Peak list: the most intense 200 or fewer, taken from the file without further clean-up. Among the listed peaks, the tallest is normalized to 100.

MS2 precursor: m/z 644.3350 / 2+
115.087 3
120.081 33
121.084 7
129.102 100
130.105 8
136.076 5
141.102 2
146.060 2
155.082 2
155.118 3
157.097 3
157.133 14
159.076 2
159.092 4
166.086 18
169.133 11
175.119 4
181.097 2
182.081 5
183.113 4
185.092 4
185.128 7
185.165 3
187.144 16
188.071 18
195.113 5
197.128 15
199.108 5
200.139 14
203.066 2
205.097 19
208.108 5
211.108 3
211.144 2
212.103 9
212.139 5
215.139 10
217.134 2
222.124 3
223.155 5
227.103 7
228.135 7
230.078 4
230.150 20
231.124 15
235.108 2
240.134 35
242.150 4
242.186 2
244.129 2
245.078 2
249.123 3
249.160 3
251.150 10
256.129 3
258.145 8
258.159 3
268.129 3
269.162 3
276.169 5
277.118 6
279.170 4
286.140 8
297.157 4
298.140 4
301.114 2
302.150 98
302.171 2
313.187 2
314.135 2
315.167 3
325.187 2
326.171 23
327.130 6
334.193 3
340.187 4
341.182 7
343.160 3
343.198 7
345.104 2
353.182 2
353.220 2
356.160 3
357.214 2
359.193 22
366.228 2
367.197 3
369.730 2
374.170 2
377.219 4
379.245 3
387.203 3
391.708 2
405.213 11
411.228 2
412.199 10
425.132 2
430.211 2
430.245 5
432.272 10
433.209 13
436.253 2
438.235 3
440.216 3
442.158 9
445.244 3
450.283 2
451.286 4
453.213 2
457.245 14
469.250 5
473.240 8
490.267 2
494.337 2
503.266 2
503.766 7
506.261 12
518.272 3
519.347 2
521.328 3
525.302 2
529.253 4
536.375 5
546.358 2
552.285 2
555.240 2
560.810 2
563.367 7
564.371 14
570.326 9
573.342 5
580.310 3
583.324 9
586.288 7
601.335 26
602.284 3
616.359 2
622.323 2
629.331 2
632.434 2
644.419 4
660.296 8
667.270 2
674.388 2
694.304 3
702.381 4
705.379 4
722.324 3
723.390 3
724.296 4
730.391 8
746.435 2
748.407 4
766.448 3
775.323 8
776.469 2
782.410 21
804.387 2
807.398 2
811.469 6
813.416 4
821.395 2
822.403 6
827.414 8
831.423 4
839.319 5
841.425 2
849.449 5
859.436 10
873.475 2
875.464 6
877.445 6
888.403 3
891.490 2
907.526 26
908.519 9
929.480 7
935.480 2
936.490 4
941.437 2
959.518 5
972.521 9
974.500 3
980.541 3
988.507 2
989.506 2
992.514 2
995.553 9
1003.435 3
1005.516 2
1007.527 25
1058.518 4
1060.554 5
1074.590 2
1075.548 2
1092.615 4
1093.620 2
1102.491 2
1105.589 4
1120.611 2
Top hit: TKEFPVEKFY 0.99
Modified residues: none
Chemical formula: C63H90N12O17
Error: +0.6 ppm
Share of listed intensity explained: 15%
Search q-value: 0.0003
Protein match: Short/branched chain specific acyl-CoA dehydrogenase, mitochondrial (acdh-3, O44549)
Position in protein: 378-387
Measured neutral mass: 1286.655 Da
Marked peaks: 120.081: immonium F, 359.193: b3, 782.410: y6, 230.150: b2, 457.245: y3, 506.261: b4, 341.182: b3-H2O, 929.480: y7, 121.084: immonium F M+1, 586.288: y4, 959.518: b8, 136.076: immonium Y, 212.139: b2-H2O, 182.081: y1, 702.381: b6, 831.423: b7, 813.416: b7-H2O, 1058.518: y8, 440.216: y3-NH3, 391.708: y6++, 674.388: a6

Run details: Sample source (organism): Caenorhabditis elegans. Sample conditions: strain: syp-4::ha(ie29); gfp::cosa-1(meIs8); genotype: HA-tagged SYP-4, GFP-tagged COSA-1; material: meiotic nuclei from germline; time: young adult (48 hours after L1); medium: peptone-enriched nematode growth medium with E. coli OP50; treatment: bait: anti-HA antibody (SYP-4::HA); extract: anti-HA immunoprecipitation, in-gel digestion. The digest was prepared with chymotrypsin.